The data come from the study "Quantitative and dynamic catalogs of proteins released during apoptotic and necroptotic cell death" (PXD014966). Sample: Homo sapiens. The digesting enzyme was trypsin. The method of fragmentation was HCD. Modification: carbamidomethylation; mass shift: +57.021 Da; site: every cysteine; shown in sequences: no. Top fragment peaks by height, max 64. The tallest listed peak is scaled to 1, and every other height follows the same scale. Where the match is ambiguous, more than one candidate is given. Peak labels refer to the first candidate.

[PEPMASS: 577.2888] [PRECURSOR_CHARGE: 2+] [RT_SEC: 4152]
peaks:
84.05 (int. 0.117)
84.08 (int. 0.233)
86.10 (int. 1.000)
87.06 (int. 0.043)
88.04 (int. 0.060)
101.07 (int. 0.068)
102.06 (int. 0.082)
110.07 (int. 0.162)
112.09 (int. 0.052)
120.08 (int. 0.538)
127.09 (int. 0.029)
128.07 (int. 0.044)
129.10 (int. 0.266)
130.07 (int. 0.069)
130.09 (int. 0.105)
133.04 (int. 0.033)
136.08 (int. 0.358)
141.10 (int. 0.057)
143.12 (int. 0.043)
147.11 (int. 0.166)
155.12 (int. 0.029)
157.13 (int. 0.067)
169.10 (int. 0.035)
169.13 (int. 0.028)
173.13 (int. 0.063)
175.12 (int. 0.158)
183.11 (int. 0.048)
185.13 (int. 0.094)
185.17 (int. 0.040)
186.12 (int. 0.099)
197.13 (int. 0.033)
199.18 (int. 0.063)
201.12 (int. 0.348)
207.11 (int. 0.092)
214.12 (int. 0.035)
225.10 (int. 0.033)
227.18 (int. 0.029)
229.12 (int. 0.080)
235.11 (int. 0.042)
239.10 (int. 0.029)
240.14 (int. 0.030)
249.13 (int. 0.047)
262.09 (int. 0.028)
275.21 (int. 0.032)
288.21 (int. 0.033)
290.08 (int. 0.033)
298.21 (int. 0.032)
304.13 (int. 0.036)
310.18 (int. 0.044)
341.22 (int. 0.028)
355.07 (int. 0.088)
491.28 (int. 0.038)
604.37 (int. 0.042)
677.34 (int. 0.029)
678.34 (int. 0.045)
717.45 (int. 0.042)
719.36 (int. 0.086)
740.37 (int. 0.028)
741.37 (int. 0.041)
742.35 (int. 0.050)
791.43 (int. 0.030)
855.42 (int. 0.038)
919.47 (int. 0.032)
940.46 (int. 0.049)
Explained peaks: nothing assigned
Likeliest peptide: none found